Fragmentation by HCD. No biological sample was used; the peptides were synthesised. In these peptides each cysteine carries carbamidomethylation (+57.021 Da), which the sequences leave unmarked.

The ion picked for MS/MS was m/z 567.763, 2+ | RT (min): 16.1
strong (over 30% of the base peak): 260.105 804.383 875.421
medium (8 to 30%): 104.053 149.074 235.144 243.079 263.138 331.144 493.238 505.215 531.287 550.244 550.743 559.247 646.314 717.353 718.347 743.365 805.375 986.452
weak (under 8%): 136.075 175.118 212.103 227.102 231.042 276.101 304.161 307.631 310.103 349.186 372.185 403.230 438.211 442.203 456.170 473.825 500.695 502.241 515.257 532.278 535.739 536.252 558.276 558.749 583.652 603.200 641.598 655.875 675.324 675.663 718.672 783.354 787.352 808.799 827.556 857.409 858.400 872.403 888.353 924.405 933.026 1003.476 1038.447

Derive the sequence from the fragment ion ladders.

At charge 2+, a precursor m/z of 567.763 gives a neutral mass of 1133.511 Da.

y series, C-terminal end first, starting from the mass of water plus a proton (19.018):
y1 175.118: +156.100 = R
y2 304.161: +129.043 = E
y3 403.230: +99.069 = V
y4 531.287: +128.057 = Q
y5 646.314: +115.027 = D
y6 717.353: +71.039 = A
y7 804.383: +87.030 = S
y8 875.421: +71.038 = A
y9 1003.476: +128.055 = Q
Step from the final y ion to the whole peptide (MH+): 131.04 = M

For the b series, read from the N-terminus and start from a proton (1.007):
b2 260.105: +259.098 = tentatively C(+57.02) + V, or M + Q, order unknown
b3 331.144: +71.039 = A

The matched peptide reads MQASADQVER and has a calculated mass of 1133.514 Da.

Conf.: 99%
Peak assignments: 104.053 immonium M | 175.118 y1 | 243.079 b2-NH3 | 260.105 b2 | 304.161 y2 | 331.144 b3 | 403.230 y3 | 438.211 y8++ | 493.238 y9-H2O++ | 502.241 y9++ | 531.287 y4 | 559.247 p-NH3++ | 646.314 y5 | 717.353 y6 | 787.352 y7-NH3 | 804.383 y7 | 857.409 y8-H2O | 858.400 y8-NH3 | 875.421 y8 | 986.452 y9-NH3 | 1003.476 y9